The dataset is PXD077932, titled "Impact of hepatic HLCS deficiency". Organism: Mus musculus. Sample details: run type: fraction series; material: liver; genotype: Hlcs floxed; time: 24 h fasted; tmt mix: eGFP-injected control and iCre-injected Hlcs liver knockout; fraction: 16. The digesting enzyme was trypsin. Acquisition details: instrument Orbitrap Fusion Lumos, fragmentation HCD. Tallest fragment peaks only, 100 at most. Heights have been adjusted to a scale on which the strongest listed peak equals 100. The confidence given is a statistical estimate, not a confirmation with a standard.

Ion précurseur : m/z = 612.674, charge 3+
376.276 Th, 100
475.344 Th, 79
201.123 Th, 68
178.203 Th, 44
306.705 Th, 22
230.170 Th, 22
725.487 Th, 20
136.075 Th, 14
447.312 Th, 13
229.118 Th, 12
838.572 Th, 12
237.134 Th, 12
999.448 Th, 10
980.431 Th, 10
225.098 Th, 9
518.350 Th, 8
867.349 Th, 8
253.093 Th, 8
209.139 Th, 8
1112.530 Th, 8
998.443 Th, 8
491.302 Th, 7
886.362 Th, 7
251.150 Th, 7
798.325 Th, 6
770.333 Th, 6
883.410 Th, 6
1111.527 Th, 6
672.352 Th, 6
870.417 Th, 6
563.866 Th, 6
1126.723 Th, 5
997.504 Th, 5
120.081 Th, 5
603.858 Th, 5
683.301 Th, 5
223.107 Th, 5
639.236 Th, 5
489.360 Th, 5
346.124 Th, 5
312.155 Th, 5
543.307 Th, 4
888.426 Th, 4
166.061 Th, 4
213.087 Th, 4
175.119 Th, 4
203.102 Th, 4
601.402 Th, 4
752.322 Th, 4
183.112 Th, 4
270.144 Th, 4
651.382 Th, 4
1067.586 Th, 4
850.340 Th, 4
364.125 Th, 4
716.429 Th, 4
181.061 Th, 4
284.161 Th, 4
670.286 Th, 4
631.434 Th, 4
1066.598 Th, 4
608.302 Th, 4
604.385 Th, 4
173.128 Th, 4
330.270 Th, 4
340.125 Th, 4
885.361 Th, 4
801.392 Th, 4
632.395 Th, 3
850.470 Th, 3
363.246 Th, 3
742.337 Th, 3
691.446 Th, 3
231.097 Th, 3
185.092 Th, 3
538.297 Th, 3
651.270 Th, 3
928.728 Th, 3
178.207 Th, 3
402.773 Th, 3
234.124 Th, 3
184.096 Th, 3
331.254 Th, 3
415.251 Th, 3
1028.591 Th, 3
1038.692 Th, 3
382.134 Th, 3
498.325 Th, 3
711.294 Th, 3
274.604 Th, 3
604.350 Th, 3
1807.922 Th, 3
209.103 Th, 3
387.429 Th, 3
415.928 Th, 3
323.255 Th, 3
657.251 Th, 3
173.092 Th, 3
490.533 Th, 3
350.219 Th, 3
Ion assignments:
* 376.276 = y1
* 475.344 = y2
* 201.123 = a2
* 306.705 = y3++
* 230.170 = cleaved tag
* 725.487 = y4
* 229.118 = b2
* 838.572 = y5
* 237.134 = internal HV
* 980.431 = b9-H2O
* 225.098 = internal HS
* 867.349 = b8-H2O
* 253.093 = internal DH
* 209.139 = internal HV-CO
* 1112.530 = b10 isotope
* 998.443 = b9
* 251.150 = internal LH
* 798.325 = b7
* 770.333 = a7
* 1111.527 = b10
* 683.301 = a6
* 346.124 = internal TED
* 312.155 = b3-H2O
* 213.087 = internal TE-H2O
* 203.102 = internal TE-CO
* 364.125 = internal EDH-H2O
* 340.125 = internal DHS
* 885.361 = b8
* 363.246 = y4++
* 231.097 = internal TE
* 1038.692 = y7
* 382.134 = internal EDH
* 711.294 = b6
* 350.219 = internal LHV
Peptide: DLTEDHSSLLLHVK[+229.1629]
Probability: 0.99
Alternative assignments: none found
Matched intensity: 60%
Backbone bonds with an ion: 9 of 13
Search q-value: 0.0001
Stretches of unproven order: D1-L2, T3-H6